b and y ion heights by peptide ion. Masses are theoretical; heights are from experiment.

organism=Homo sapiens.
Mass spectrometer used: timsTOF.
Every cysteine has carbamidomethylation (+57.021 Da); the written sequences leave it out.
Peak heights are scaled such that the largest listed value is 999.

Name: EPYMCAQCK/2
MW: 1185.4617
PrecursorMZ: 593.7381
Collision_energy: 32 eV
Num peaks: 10
307.143 553 y(2)
390.166 413 b(3)
435.202 286 y(3)
506.239 446 y(4)
521.206 166 b(4)
666.270 353 y(5)
752.274 293 b(6)
797.310 999 y(6)
960.374 440 y(7)
1057.426 67 y(8)

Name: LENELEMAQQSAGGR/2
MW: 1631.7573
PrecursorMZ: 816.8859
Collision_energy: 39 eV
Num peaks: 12
447.231 752 y(5)
486.219 742 b(4)
599.304 999 b(5)
703.348 860 y(7)
728.346 277 b(6)
774.385 831 y(8)
905.426 613 y(9)
930.424 237 b(8)
1034.468 831 y(10)
1058.482 603 b(9)
1147.552 218 y(11)
1186.541 673 b(10)

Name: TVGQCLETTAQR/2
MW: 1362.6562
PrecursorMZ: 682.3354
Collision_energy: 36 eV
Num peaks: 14
374.215 893 y(3)
386.203 318 b(4)
475.262 234 y(4)
546.234 787 b(5)
576.310 463 y(5)
659.318 363 b(6)
705.353 999 y(6)
788.361 357 b(7)
818.437 910 y(7)
889.408 56 b(8)
978.467 558 y(8)
990.456 61 b(9)
1106.526 112 y(9)
1163.547 246 y(10)

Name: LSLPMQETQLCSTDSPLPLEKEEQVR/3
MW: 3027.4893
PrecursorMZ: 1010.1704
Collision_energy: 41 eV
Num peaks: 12
542.301 112 b(5)
564.306 464 y(9)²⁺
669.375 879 y(11)²⁺
670.359 527 b(6)
712.891 999 y(12)²⁺
770.404 320 y(13)²⁺
799.402 304 b(7)
820.928 192 y(14)²⁺
1001.002 631 y(17)²⁺
1028.508 232 b(9)
1244.105 448 y(21)²⁺
1358.152 576 y(23)²⁺

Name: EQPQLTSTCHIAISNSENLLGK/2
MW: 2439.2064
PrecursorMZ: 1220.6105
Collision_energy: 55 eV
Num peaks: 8
430.302 574 y(4)
544.345 781 y(5)
697.352 700 b(6)
874.463 655 y(8)
1074.579 999 y(10)
1145.616 574 y(11)
1258.700 138 y(12)
1295.605 586 b(11)

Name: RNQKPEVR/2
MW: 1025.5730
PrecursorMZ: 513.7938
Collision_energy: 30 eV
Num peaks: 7
274.187 131 y(2)
399.210 946 b(3)
527.305 828 b(4)
628.378 999 y(5)
753.400 841 b(6)
756.436 697 y(6)
870.479 513 y(7)